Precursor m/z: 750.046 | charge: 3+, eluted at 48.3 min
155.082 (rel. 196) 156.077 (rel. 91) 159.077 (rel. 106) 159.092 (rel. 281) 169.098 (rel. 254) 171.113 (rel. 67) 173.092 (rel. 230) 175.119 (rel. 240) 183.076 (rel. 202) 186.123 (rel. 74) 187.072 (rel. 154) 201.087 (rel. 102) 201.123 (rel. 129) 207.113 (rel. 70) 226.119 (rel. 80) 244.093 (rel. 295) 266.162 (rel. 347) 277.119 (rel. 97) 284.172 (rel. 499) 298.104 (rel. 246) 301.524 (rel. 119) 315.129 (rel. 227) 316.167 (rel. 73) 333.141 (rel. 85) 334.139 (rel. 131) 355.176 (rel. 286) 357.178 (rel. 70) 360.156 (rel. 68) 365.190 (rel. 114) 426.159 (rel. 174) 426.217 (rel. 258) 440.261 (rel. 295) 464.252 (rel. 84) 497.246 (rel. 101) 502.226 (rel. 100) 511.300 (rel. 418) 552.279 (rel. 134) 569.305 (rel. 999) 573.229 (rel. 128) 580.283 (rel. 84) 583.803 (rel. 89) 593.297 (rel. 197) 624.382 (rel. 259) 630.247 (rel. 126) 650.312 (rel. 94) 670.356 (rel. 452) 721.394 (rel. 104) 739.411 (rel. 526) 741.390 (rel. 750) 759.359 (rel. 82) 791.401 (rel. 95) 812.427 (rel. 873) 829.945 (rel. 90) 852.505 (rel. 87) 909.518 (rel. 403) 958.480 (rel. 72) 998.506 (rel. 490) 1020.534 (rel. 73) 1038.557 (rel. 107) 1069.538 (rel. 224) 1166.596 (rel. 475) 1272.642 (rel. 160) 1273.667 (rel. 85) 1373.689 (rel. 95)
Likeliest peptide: EADQFGVKTSFEGIDIAGVHK (firm, 99%)
Modified residues: none | Molecular formula: C100H154N26O33 | Calculated monoisotopic mass: 2247.1172 Da | Bond coverage: 11 of 20 | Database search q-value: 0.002 | Protein's organism: Streptomyces peucetius | Measured neutral mass: 2247.116 Da | Residues the ladder does not order: E1-A2, D3-K8, S10-F11, G18-V19, H20-K21
Matched peaks:
  284.172 y(2)
  440.261 y(4)
  511.300 y(5)
  624.382 y(6)
  739.411 y(7)
  852.505 y(8)
  909.518 y(9)
  1038.557 y(10)
  1272.642 y(12)
  1373.689 y(13)
  201.087 b(2)
  266.162 y(2)-H2O
  721.394 y(7)-H2O
  183.076 b(2)-H2O
  298.104 b(3)-H2O
  426.159 b(4)-H2O
  573.229 b(5)-H2O
  630.247 b(6)-H2O
  173.092 a(2)
  315.129 internal ADQ
  334.139 internal FEG
  357.178 internal DIAG
  365.190 internal AGVH
  464.252 internal KTSF

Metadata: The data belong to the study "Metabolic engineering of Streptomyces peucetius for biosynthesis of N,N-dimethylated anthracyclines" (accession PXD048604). The biological material was derived from Streptomyces peucetius subsp. caesius. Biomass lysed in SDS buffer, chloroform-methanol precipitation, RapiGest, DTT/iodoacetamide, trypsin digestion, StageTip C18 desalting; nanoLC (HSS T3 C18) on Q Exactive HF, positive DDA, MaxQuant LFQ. The proteins underwent trypsin digestion. Instrument used: Q Exactive HF. Fragmentation used: HCD.